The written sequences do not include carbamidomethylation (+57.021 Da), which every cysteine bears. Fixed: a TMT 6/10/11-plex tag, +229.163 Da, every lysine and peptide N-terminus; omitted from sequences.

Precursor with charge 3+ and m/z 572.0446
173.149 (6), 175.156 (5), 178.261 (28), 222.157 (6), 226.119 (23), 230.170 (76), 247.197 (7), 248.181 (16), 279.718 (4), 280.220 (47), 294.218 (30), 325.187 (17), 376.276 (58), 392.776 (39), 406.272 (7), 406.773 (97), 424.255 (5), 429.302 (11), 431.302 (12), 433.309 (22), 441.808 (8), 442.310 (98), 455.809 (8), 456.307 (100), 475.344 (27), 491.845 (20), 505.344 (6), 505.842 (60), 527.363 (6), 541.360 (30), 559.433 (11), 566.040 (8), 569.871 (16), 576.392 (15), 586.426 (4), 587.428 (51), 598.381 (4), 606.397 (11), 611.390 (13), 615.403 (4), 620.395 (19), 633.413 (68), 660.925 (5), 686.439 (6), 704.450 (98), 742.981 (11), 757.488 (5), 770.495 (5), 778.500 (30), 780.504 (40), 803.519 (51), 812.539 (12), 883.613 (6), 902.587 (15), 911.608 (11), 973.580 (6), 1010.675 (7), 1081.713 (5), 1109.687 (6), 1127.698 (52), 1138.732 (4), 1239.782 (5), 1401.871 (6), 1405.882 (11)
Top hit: KPQVVAGTVK
P(correct): 99%
Formula: C70[13C]12H143N16[15N]3O19; Stretches of unproven order: P2-Q3
Peak identities: 226.119 [int PQ], 230.170 [tag ion], 294.218 [b1++], 325.187 [int PQV], 376.276 [y1], 406.773 [b3++], 424.255 [int PQVV], 456.307 [b4++], 475.344 [y2], 505.842 [b5++], 541.360 [b6++], 559.433 [a1], 566.040 [p-H2O+++], 569.871 [b7++], 576.392 [y3], 587.428 [b1], 611.390 [b8-H2O++], 615.403 [y4-H2O], 620.395 [b8++], 633.413 [y4], 660.925 [b9-H2O++], 686.439 [y5-H2O], 704.450 [y5], 803.519 [y6], 812.539 [b3], 883.613 [a4], 902.587 [y7], 911.608 [b4], 1010.675 [b5], 1081.713 [b6], 1109.687 [y9-H2O], 1127.698 [y9], 1138.732 [b7], 1239.782 [b8]

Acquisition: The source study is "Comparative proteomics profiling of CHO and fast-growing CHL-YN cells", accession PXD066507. Derived from Cricetulus griseus. Conditions of this sample: tmt channels: CHO-K1-IgG cells, CHL-YN-IgG cells, lung tissue (triplicates); fraction: 23. Peptides were produced with trypsin as the protease. Spectra were acquired by HCD fragmentation; the instrument was Orbitrap Fusion Lumos.